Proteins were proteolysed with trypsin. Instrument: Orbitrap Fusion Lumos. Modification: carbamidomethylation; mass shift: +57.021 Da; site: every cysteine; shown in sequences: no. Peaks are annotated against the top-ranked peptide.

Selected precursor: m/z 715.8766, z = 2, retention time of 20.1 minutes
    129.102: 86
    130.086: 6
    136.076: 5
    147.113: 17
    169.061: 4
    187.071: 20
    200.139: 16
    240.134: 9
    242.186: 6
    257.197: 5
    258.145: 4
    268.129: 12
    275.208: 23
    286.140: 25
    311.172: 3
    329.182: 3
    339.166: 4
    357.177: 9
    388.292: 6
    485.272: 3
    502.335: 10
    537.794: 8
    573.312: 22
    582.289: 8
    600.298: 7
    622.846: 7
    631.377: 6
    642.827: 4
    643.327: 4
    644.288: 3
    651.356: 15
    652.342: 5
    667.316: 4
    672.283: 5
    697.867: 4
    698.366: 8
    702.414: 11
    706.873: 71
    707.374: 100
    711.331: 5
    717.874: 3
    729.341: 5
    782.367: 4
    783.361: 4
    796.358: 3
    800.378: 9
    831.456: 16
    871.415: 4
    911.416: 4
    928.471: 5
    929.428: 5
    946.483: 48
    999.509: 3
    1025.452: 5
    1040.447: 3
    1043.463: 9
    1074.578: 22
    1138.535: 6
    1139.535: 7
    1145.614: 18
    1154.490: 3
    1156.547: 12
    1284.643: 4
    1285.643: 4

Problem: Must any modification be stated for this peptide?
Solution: No modification to report.

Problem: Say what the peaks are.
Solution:
  129.10 y1-H2O
  130.09 y1-NH3
  147.11 y1
  169.06 b2-H2O
  187.07 b2
  200.14 int AK
  242.19 int LK
  257.20 y2-H2O
  258.15 a3
  268.13 b3-H2O
  275.21 y2
  286.14 b3
  329.18 a4
  339.17 b4-H2O
  357.18 b4
  388.29 y3
  485.27 b5
  502.34 y4
  537.79 y9^2
  573.31 y10^2
  582.29 b6-H2O
  600.30 b6
  622.85 y11^2
  631.38 y5
  642.83 b12^2
  643.33 b12^2 13C
  651.36 y12^2
  702.41 y6
  706.87 p-H2O^2
  707.37 p-H2O^2 13C
  711.33 b7-H2O
  729.34 b7
  782.37 b8-H2O
  800.38 b8
  831.46 y7
  911.42 b9-H2O
  928.47 y8-H2O
  929.43 b9
  946.48 y8
  1025.45 b10-H2O
  1043.46 b10
  1074.58 y9
  1138.54 b11-H2O
  1139.54 b11-H2O 13C
  1145.61 y10
  1156.55 b11
  1284.64 b12
  1285.64 b12 13C

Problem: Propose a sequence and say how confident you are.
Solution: EGVAKDEAENLKK
Estimated confidence: 99%

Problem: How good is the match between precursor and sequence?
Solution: The theoretical m/z is 715.8779, which gives an error of -1.8 ppm.

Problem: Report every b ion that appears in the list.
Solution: b2, b3, b4, b5, b6, b7, b8, b9, b10, b11 and b12.

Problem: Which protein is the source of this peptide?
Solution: Large ribosomal subunit protein bL12 (rplL, A0A0S3UJD0), residues 102 to 114.